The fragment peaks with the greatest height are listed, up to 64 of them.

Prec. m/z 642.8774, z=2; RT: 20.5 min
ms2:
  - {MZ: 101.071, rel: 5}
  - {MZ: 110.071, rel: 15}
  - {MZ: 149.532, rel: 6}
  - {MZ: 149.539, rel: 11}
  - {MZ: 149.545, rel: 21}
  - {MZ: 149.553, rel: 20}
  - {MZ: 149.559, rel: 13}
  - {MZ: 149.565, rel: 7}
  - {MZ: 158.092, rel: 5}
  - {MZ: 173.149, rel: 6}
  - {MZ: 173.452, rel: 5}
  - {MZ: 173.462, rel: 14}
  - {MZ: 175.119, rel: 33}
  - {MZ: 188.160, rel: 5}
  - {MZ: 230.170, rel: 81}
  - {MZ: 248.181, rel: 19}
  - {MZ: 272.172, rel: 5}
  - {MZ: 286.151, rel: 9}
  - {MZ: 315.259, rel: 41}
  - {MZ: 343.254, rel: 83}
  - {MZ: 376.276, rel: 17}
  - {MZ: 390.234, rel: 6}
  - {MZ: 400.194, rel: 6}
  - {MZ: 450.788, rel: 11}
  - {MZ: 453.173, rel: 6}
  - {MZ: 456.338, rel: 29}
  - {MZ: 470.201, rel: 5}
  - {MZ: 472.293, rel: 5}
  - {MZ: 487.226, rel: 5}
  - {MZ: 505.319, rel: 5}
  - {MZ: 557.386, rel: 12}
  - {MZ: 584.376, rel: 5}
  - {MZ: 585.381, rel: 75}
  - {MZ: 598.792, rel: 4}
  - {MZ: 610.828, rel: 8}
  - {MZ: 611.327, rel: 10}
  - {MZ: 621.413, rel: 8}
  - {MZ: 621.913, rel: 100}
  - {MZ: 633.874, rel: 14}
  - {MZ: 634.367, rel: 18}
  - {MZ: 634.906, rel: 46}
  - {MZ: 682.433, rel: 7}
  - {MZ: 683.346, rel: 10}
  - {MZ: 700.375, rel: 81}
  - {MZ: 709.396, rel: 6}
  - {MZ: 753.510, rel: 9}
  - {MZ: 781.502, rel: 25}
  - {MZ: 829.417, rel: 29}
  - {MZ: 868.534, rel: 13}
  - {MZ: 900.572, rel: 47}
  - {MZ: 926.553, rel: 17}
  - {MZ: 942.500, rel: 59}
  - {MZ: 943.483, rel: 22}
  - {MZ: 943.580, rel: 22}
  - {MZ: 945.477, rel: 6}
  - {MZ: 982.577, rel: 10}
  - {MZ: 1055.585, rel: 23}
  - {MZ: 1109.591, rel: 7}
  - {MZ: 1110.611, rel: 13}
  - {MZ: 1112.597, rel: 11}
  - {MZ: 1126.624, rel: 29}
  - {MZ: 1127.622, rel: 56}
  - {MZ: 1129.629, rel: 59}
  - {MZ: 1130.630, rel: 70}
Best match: [TMT6plex]-LLEPVSNQR
Conf.: very high
Modified residues: a TMT 6/10/11-plex tag on the N-terminus
Calculated mass: 1283.7400 Da
Precursor mass error: +0.2 ppm
Intensity explained: 46%
Species: Homo sapiens
Precursor neutral mass: 1283.740 Da
Order not fixed by the main ion series: none
Peak labels: 175.119 y1+; 700.375 y6+; 829.417 y7+; 942.500 y8+; 343.254 b1+; 456.338 b2+; 585.381 b3+; 682.433 b4+; 781.502 b5+; 868.534 b6+; 982.577 b7+; 158.092 y1-NH3+; 286.151 y2-NH3+; 400.194 y3-NH3+; 487.226 y4-NH3+; 683.346 y6-NH3+; 315.259 a1+; 557.386 a3+; 753.510 a5+; 633.874 prec-H2O++; 634.367 prec-NH3++; 101.071 immonium Q; 230.170 intact tag

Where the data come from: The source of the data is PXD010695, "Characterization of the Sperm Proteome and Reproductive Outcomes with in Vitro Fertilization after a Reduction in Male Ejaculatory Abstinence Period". Derived from Homo sapiens. Sample conditions: material: sperm from semen; clinical group: normal. Proteins were subjected to digestion with trypsin. Which instrument and fragmentation? Orbitrap Fusion and HCD.